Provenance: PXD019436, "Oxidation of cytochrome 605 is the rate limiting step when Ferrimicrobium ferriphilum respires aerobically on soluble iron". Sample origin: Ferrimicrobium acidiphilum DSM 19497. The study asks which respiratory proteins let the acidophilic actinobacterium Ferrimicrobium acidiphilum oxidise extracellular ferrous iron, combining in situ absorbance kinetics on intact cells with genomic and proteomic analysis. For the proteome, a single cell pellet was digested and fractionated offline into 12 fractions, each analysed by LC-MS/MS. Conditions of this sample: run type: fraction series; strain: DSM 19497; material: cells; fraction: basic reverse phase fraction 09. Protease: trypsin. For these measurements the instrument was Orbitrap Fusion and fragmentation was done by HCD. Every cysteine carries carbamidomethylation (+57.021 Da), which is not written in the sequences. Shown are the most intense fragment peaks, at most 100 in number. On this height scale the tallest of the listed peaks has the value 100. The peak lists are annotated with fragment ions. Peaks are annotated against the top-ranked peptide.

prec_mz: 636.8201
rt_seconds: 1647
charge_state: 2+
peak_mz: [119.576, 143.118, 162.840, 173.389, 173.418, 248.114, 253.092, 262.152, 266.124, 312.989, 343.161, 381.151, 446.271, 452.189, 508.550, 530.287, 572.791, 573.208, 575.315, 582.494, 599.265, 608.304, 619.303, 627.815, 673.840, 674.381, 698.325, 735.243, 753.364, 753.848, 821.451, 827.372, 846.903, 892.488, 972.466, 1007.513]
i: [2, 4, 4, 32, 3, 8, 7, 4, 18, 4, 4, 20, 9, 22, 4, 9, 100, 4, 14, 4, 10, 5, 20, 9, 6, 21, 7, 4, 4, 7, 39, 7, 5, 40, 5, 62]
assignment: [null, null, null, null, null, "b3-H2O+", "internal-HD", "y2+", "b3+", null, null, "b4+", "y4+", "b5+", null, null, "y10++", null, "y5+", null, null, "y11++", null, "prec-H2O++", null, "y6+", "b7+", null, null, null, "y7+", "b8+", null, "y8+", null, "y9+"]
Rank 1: GAHDAFVEALSR - 99%
Formula: C55H85N17O18 | Explained intensity: 74% | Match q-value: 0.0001 | Source protein: Gamma-aminobutyraldehyde dehydrogenase (prr, A0A0D8FY51) | Protein positions: 293-304 | Taxon: Ferrimicrobium acidiphilum